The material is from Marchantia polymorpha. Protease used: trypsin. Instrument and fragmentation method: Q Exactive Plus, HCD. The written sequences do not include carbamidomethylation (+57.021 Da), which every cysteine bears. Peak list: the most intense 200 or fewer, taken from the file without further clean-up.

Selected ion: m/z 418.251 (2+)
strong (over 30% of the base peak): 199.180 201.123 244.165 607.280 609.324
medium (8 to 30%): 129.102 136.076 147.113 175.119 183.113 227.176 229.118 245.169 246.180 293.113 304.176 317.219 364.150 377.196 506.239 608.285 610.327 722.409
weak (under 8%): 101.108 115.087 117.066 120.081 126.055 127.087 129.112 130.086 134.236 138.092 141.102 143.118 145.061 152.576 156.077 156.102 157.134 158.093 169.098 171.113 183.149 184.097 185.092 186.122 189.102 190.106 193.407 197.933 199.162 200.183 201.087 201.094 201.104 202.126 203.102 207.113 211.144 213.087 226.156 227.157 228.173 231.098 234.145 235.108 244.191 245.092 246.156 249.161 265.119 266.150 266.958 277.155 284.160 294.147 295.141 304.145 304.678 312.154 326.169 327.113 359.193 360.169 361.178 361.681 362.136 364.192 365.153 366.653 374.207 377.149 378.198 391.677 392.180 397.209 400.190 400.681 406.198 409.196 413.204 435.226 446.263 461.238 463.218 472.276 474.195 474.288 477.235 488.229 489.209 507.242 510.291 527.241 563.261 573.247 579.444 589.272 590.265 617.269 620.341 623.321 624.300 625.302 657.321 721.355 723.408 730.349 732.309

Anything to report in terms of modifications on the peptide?
Negative.

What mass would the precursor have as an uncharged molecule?
The m/z less the proton mass (1.00728), all multiplied by 2, is 834.487 Da.

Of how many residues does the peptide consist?
7 amino acid residues.

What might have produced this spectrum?
IIYEAVK, 0.99

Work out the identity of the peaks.
101.108: immonium K, 129.102: y1-H2O, 130.086: y1-NH3, 136.076: immonium Y, 147.113: y1, 199.180: a2, 200.183: a2+i, 227.176: b2, 228.173: y2-H2O, 246.180: y2, 317.219: y3, 364.150: internal YEA, 365.153: internal YEA+i, 406.198: internal IYE, 446.263: y4, 463.218: internal YEAV, 477.235: internal IYEA, 609.324: y5, 610.327: y5+i, 722.409: y6, 723.408: y6+i

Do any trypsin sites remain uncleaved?
None.

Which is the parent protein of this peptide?
Peptidase S9 prolyl oligopeptidase catalytic domain-containing protein (Mp_1g25790, A0AAF6AUA0), residues 698 to 704; the same sequence is also encoded elsewhere (other genes: 1).